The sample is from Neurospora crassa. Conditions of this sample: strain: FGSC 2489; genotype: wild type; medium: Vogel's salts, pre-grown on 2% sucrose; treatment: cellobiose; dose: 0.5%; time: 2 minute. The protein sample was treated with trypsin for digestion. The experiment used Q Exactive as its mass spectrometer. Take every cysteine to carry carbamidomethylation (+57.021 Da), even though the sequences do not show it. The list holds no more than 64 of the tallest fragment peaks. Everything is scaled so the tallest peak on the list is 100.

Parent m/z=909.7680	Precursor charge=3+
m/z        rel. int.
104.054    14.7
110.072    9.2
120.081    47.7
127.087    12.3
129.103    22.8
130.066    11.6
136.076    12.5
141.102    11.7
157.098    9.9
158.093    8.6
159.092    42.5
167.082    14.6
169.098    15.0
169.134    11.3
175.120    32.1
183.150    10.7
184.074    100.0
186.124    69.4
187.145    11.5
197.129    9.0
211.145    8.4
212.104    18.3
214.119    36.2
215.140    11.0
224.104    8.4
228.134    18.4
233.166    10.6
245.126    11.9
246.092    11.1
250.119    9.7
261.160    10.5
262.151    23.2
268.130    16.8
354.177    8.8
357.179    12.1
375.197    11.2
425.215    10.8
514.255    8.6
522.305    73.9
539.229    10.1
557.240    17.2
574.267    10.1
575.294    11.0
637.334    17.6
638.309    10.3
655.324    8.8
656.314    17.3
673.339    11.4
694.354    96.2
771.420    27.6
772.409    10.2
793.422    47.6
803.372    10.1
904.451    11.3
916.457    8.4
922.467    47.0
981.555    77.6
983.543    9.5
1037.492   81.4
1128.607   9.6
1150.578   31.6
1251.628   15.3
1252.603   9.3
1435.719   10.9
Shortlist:
- NVGTAMVFLNMGGPSTLDEVGDFLSR	90%
Modifications: none; Chemical formula: C118H187N31O39S2; Monoisotopic mass: 2726.3044 Da; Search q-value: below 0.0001; From protein: Ferrochelatase (NCU08291, Q7SA94); Residues: 48-73; Species: Neurospora crassa; Neutral mass: 2726.282 Da; Residues the ladder does not order: N1-V2, G3-M6, F8-G13, P14-S15, F23-L24
Peak labels: {"y1": 175.120, "y2": 262.151, "y4": 522.305, "y5": 637.334, "y6": 694.354, "y7": 793.422, "y8": 922.467, "y9": 1037.492, "y10": 1150.578, "y11": 1251.628, "y13": 1435.719, "b2": 214.119, "b6": 574.267, "b7": 673.339, "y1-NH3": 158.093, "y2-NH3": 245.126, "y8-H2O": 904.451, "b4-H2O": 354.177, "b5-H2O": 425.215, "b6-NH3": 557.240, "b7-H2O": 655.324, "b7-NH3": 656.314, "b8-NH3": 803.372, "b9-NH3": 916.457, "a2": 186.124, "VG-CO internal": 129.103, "VG internal": 157.098, "TL-CO internal": 187.145, "TL-H2O internal": 197.129, "GGP internal": 212.104, "TL internal": 215.140, "LN internal": 228.134, "FL-CO internal": 233.166, "NM internal": 246.092, "FL internal": 261.160, "PSTLD internal": 514.255, "Imm-M": 104.054, "Imm-F": 120.081}